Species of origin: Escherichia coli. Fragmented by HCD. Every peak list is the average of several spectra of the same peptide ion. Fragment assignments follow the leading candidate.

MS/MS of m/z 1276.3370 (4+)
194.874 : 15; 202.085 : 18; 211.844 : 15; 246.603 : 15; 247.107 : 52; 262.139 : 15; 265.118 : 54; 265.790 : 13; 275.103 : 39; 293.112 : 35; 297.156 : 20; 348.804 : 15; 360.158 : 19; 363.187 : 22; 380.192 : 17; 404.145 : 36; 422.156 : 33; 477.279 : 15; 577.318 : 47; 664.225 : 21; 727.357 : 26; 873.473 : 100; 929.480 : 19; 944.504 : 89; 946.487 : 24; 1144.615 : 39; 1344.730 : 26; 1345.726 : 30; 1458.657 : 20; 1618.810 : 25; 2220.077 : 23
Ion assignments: {"262.139": "y2 +DK", "363.187": "y3 +T", "577.318": "y5 +TL", "873.473": "y8 +PAQ", "944.504": "y9 +A", "1144.615": "y11 +TV", "1344.730": "y13 +SI", "293.112": "b2 +EY", "422.156": "b3 +E", "380.192": "y7-NH3(2+)", "275.103": "b2-H2O", "404.145": "b3-H2O", "664.225": "b5-H2O", "265.118": "a2", "297.156": "internal PAQ", "360.158": "internal MEV", "1345.726": "y13+i"}
Possible peptides:
- EYEMEVVRDKN(deam)DN(deam)C(cam)IIVC(cam)SIEN(deam)FDAMGIHTGDSITVAPAQTLTDK	toss-up, 60%